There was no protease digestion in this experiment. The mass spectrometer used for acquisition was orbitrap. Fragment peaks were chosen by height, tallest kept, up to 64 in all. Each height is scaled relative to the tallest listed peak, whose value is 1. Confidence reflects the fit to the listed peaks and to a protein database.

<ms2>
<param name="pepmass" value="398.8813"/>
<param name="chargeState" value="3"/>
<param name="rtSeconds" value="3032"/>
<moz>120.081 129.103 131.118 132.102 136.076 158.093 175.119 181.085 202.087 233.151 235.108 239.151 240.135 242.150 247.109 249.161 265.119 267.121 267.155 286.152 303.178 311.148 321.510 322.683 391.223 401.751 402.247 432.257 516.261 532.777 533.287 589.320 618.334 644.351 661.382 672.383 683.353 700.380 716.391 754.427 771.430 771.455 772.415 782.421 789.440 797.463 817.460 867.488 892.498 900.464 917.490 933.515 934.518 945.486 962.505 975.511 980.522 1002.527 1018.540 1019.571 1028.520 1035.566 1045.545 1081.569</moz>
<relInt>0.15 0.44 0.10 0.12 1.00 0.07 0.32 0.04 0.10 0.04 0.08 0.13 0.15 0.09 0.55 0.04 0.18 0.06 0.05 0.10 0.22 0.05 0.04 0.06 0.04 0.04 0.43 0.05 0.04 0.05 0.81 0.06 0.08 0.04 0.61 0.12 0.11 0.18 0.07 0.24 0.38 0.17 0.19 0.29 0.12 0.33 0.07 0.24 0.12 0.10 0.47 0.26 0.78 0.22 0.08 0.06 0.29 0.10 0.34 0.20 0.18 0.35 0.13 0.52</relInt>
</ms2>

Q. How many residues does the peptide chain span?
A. It contains 9 residues.

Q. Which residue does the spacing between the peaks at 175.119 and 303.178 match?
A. That is a gap of 128.059, so it matches glutamine (Q) (residue mass 128.059).

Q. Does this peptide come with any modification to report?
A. No, nothing to report.

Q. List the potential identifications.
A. EYLQKMVQR - very strong, 99%

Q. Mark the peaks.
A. y(1) 175.119; y(2) 303.178; y(3) 402.247; y(4) 533.287; y(5) 661.382; y(6) 789.440; y(1)-17 158.093; y(2)-17 286.152; y(4)-17 516.261; y(5)-17(2+) 322.683; y(6)-17 772.415; a(2) 265.119; immonium Y 136.076